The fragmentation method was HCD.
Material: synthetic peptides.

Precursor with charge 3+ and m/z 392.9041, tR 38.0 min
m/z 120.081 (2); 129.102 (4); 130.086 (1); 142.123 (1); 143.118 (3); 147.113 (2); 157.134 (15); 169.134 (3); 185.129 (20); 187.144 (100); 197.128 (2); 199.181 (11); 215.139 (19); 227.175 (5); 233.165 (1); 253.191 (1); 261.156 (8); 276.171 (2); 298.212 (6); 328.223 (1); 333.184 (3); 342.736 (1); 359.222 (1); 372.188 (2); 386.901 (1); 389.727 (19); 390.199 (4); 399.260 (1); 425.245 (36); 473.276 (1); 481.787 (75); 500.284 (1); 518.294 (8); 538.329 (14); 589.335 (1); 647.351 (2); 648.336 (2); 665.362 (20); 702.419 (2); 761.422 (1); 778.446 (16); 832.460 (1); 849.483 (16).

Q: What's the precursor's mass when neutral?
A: 1175.690 Da, i.e. (m/z − 1.00728) × 3.

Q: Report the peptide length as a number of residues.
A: 10 residues long.

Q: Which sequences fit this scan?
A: TLIAIFKENK
Confidence: near certain, 99%
Alternatives: none

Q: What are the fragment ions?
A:
120.081: F immonium
129.102: y1-H2O
130.086: y1-NH3
147.113: y1
157.134: internal IA-CO
185.129: internal IA
187.144: a2
197.128: b2-H2O
199.181: internal LI-CO
215.139: b2
227.175: internal LI
261.156: y2
276.171: internal FK
298.212: internal LIA
328.223: b3
333.184: y5^2
359.222: y9^3
372.188: y3-H2O
386.901: precursor-H2O^3
389.727: y6^2
390.199: y3
399.260: b4
425.245: y7^2
473.276: y8-NH3^2
481.787: y8^2
500.284: y4-H2O
518.294: y4
538.329: y9^2
647.351: y5-H2O
648.336: y5-NH3
665.362: y5
761.422: y6-NH3
778.446: y6
832.460: y7-NH3
849.483: y7